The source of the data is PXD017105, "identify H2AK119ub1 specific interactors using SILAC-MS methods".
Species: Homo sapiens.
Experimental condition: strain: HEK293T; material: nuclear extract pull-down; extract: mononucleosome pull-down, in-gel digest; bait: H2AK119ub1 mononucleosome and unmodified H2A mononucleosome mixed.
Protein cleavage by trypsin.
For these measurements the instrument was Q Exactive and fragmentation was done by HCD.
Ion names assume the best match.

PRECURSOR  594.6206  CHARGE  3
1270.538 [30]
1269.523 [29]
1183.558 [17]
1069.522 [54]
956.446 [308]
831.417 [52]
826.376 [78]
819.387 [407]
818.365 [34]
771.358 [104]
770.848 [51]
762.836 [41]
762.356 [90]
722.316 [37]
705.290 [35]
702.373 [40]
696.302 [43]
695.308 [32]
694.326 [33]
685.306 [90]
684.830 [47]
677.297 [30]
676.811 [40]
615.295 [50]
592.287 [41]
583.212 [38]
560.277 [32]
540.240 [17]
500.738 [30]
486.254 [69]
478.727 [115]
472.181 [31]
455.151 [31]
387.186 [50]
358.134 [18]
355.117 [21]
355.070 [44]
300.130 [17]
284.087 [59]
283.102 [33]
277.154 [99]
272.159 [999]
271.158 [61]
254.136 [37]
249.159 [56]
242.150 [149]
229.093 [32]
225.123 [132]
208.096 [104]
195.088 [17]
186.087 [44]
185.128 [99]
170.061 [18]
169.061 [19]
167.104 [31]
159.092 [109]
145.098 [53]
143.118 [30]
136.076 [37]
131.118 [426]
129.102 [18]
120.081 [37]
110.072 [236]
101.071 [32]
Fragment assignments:
- imm(Q), 101.071
- imm(H), 110.072
- imm(F), 120.081
- y1, 185.128
- internal QG, 186.087
- internal HG, 195.088
- b2-17, 225.123
- internal NN, 229.093
- b2, 242.150
- y2, 272.159
- internal ANN, 300.130
- internal GDAN, 358.134
- y3, 387.186
- y8^2, 478.727
- y4, 486.254
- y10^2, 592.287
- y5, 615.295
- y12^2, 684.830
- b7-18, 695.308
- b7-17, 696.302
- y6, 762.356
- y14^2, 770.848
- y7, 819.387
- y15-17^2, 826.376
- y8, 956.446
- y9, 1069.522
- y10, 1183.558
Putative peptide: LQGDANNLHGFEVDSR(+10) (very strong)
Mods: a heavy SILAC label on R16; Formula: C68[13C]6H114N20[15N]4O27; Error: +1.8 ppm; Intensity explained: 62%; Bond coverage: 12 of 15; Source protein: DNA-directed RNA polymerases I, II, and III subunit RPABC3 (POLR2H, P52434); Protein positions: 125-140; Protein's organism: Homo sapiens; Precursor neutral mass: 1780.840 Da